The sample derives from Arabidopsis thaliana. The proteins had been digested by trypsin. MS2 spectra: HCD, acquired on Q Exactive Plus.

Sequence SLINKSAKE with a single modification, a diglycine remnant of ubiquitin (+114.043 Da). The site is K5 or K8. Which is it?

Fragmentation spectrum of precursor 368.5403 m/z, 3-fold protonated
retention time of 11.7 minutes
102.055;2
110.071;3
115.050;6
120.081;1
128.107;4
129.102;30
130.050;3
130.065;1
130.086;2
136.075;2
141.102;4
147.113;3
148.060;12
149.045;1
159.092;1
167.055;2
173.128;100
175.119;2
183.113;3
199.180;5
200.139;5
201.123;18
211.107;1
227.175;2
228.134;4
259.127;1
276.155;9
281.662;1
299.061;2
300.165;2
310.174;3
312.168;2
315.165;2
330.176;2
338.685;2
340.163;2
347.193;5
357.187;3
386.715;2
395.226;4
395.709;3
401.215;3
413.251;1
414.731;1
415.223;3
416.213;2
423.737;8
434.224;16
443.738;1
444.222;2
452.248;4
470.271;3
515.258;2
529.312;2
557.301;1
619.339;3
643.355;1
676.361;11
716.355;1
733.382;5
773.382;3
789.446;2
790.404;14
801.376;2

y2+ at 276.155, y3+ at 347.193 and y4+ at 434.224: consistent with K5, not with K8. The modification resides on K5; written in full, SLINK[GG]SAKE.

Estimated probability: 99%
Peak identities: {"102.055": "imm E", "130.050": "y1-H2O+", "148.060": "y1+", "173.128": "a2+", "183.113": "b2-H2O+", "199.180": "LI-CO internal", "200.139": "AK internal", "201.123": "b2+", "227.175": "LI internal", "228.134": "IN internal", "259.127": "y2-NH3+", "276.155": "y2+", "312.168": "K[GG]S-H2O internal", "330.176": "K[GG]S internal", "338.685": "y5++", "347.193": "y3+", "357.187": "NK[GG] internal", "395.709": "y6++", "401.215": "K[GG]SA internal", "414.731": "b7++", "416.213": "y4-H2O+", "434.224": "y4+", "443.738": "y7-NH3++", "444.222": "NK[GG]S internal", "452.248": "y7++", "470.271": "b8-NH3++", "515.258": "NK[GG]SA internal", "529.312": "K[GG]SAK internal", "557.301": "INK[GG]S internal", "676.361": "y5+", "773.382": "y6-NH3+", "790.404": "y6+"}